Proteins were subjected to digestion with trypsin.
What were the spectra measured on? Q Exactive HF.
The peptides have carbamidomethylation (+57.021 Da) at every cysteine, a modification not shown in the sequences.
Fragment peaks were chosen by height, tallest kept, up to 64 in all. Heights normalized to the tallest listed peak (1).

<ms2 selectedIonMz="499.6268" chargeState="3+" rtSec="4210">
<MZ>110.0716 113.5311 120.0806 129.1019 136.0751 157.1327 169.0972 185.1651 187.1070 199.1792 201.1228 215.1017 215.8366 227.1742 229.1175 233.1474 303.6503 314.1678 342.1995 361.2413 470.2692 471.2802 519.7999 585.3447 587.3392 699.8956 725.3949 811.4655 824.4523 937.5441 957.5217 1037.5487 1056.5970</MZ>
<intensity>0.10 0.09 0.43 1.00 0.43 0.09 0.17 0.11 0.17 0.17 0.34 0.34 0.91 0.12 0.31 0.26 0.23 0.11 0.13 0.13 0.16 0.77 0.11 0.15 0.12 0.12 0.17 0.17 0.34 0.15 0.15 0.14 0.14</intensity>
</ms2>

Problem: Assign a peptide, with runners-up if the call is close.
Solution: VDLLVVRDPEKTL
Match confidence: 99%
Competing matches: nothing close

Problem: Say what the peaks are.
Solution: 215.1017 [b2]; 233.1474 [y2]; 187.1070 [a2]; 470.2692 [y8-H2O++]; 957.5217 [y8]; 585.3447 [y10++]; 1056.5970 [y9]; 342.1995 [int. DLL]; 361.2413 [y3]; 587.3392 [y5]; 519.7999 [y9-H2O++]